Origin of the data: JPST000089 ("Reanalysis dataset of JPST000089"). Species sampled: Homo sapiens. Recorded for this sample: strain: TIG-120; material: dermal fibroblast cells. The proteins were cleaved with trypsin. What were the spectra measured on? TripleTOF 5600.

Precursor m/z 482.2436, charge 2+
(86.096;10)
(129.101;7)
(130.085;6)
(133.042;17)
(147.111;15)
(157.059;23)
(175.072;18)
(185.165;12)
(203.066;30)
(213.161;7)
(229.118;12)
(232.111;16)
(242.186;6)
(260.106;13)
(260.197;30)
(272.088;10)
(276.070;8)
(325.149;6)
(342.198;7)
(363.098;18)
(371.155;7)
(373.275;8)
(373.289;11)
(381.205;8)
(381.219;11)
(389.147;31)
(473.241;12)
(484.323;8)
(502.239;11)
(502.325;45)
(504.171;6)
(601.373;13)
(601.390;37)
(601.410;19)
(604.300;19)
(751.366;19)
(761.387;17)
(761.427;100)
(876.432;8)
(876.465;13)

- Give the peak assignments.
  761.427 = y6, 502.325 = y4, 601.390 = y5, 389.147 = int C(+57.02)VE, 260.197 = y2, 203.066 = b2, 363.098 = b3, 175.072 = a2, 133.042 = imm C(cam), 232.111 = int C(+57.02)V-CO, 147.111 = y1, 876.465 = y7, 260.106 = int C(+57.02)V, 473.241 = p-H2O++, 229.118 = int VE, 381.219 = y6++, 86.096 = imm L/I, 484.323 = y4-H2O, 373.275 = y3, 129.101 = y1-H2O, 130.085 = y1-NH3, 242.186 = y2-H2O

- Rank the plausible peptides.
  SDC(+57.02)VEILK - high